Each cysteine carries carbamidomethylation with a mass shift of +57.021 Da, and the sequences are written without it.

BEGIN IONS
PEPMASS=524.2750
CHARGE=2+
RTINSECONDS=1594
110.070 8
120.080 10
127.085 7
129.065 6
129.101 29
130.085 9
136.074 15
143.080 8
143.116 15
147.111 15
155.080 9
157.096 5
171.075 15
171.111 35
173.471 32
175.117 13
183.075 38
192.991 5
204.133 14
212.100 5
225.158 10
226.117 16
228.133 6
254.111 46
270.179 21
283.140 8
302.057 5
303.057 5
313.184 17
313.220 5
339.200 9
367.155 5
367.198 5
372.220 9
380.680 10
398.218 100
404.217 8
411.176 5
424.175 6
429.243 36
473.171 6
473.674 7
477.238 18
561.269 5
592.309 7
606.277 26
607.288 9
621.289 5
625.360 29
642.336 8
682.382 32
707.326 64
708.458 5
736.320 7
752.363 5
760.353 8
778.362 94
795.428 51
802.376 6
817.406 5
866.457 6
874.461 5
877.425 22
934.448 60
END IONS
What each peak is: y1 +R at 175.117; y4 +SSQ at 477.238; y5 +E at 606.277; y6 +T at 707.326; y7 +A at 778.362; y8 +V at 877.425; y9 +G at 934.448; b2 +IG at 171.111; b3 +V at 270.179; y7-18 at 760.353; y7-18^2 at 380.680; a2 at 143.116; internal GVA at 228.133
Potential peptides:
  IGVATESSQR (99%)
PTMs: none
Precursor mass error: -0.2 ppm
Intensity explained: 35%
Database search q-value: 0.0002
Protein's organism: Labeo rohita
Order not fixed by the main ion series: S7-Q9

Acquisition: Organism: Labeo rohita. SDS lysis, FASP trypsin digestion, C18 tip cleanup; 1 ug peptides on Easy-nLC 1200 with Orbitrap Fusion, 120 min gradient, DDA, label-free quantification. Conditions of this sample: material: intestine tissue; treatment: vehicle (PBS injection); time: 48 hours post infection. Digestion: trypsin. Acquired on Orbitrap Fusion with HCD.